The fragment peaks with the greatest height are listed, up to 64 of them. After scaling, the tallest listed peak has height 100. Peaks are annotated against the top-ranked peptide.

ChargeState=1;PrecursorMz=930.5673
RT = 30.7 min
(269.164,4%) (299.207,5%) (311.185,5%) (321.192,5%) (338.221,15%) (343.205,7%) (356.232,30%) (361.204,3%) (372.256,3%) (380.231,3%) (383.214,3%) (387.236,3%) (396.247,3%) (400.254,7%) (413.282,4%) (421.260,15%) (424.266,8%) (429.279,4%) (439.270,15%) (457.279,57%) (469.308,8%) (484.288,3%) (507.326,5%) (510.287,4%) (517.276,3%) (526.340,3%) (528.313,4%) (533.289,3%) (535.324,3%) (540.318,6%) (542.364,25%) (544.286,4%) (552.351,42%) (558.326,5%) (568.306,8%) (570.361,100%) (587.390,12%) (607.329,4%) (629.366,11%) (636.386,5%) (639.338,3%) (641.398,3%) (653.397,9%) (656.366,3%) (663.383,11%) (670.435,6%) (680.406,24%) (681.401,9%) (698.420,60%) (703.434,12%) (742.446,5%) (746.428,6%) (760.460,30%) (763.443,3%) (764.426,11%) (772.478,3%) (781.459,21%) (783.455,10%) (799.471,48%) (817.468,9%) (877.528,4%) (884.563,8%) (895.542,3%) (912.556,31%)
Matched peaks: 299.207: int(LGK), 338.221: b4-H2O+, 356.232: b4+, 361.204: y3+, 400.254: int(LGKT), 429.279: a5+, 439.270: b5-H2O+, 457.279: b5+, 542.364: a6+, 552.351: b6-H2O+, 570.361: b6+, 670.435: a7+, 680.406: b7-H2O+, 681.401: b7-NH3+, 698.420: b7+, 703.434: y6+, 742.446: y7-H2O+, 760.460: y7+, 781.459: b8-H2O+, 799.471: b8+, 912.556: precursor-H2O+
First choice: GLGKTLQTI (0.50); GLGKTIQTI (0.50)
Leucine and isoleucine cannot be told apart here.

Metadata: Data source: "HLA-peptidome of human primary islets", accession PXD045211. Sample species: Homo sapiens. No protease was used to prepare these peptides. Source instrument: timsTOF SCP.